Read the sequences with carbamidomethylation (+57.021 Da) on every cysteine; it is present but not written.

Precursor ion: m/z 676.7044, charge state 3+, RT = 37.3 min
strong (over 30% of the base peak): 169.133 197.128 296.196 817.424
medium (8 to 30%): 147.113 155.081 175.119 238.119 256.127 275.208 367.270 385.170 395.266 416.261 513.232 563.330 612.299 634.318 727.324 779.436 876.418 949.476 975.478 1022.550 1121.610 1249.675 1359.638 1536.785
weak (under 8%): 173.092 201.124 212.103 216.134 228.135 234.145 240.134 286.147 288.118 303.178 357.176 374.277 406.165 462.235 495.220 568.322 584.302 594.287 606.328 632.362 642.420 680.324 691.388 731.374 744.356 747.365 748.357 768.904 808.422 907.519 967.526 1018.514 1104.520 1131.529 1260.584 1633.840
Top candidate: VPVVPGTEGAVDKFEEVKK
Confidence in the match: confident, 99%
Next best: none found
Modifications: none
Molecular formula: C92H150N22O29
Monoisotopic mass: 2027.0939 Da
Precursor mass error: -1.2 ppm
Matched intensity: 66%
Backbone bonds with an ion: 13 of 18
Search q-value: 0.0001
Order not fixed by the main ion series: V1-P2, G6-E8, G9-A10
Peak annotations: 147.11 y1 | 275.21 y2 | 374.28 y3 | 632.36 y5 | 907.52 y7 | 1022.55 y8 | 1121.61 y9 | 1536.79 y14 | 768.90 y14(2+) | 1633.84 y15 | 817.42 y15(2+) | 197.13 b2 | 296.20 b3 | 395.27 b4 | 779.44 b8 | 1249.68 b13 | 731.37 y13-H2O(2+) | 808.42 y15-H2O(2+) | 169.13 a2 | 367.27 a4 | 155.08 int(PG) | 228.14 int(GAV) | 238.12 int(PGT-H2O) | 256.13 int(PGT) | 288.12 int(GTE) | 357.18 int(EGAV) | 385.17 int(PGTE) | 513.23 int(PGTEGA)

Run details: Organism of origin: Madurella mycetomatis. Recorded for this sample: strain: MM55; material: mycelia; treatment: iron limitation; time: 7 days; medium: iron-deplete yeast nitrogen base with glucose and glutamine, pH 6.5; extract: SDS lysate, FASP tryptic digest. The digestion used trypsin. Which instrument and fragmentation? Q Exactive and HCD.